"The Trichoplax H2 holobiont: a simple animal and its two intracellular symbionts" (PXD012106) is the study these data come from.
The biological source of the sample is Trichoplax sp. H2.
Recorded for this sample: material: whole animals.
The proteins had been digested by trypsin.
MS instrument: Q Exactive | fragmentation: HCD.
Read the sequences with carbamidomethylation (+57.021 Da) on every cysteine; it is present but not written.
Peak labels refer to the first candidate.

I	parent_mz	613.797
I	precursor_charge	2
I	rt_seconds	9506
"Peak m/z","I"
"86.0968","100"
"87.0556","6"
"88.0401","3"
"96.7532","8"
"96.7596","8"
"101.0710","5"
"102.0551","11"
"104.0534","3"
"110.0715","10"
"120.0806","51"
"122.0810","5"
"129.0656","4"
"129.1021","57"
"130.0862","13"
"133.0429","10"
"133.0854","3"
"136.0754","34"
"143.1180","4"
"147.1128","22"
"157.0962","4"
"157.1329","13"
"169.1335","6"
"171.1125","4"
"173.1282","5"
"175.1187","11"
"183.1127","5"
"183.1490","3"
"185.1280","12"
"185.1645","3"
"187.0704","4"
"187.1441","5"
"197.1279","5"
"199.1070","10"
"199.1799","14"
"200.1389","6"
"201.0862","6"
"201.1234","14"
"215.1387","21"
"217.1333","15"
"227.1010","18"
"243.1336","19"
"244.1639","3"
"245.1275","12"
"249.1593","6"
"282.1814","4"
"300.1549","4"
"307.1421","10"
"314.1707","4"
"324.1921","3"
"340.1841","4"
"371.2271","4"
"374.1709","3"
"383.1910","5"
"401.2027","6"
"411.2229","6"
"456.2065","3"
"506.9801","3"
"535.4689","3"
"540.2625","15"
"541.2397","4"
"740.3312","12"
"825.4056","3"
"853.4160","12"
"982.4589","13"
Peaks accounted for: {"y1 +K": 147.1128, "y2 +C": 307.1421, "y4 +AY": 541.2397, "y6 +AQ": 740.3312, "y7 +L": 853.4160, "y8 +E": 982.4589, "y9++ +P": 540.2625, "b2 +FP": 245.1275, "b3 +E": 374.1709, "y1-H2O": 129.1021, "y1-NH3": 130.0862, "a2": 217.1333, "internal-LA-CO": 157.1329, "internal-LA": 185.1280, "internal-PE-CO": 199.1070, "internal-EL-CO": 215.1387, "internal-PE": 227.1010, "internal-EL": 243.1336, "internal-ELA": 314.1707, "internal-PEL": 340.1841, "internal-PELA": 411.2229, "L/I immonium": 86.0968, "Q immonium": 101.0710, "E immonium": 102.0551, "F immonium": 120.0806, "C(cam) immonium": 133.0429, "Y immonium": 136.0754}
Possible sequences:
1. FPELAQAYCK (0.99)
Modifications: only the fixed ones; Elemental formula: C56H83N13O16S; Monoisotopic mass: 1225.5801 Da; Stretches of unproven order: A5-Q6, A7-Y8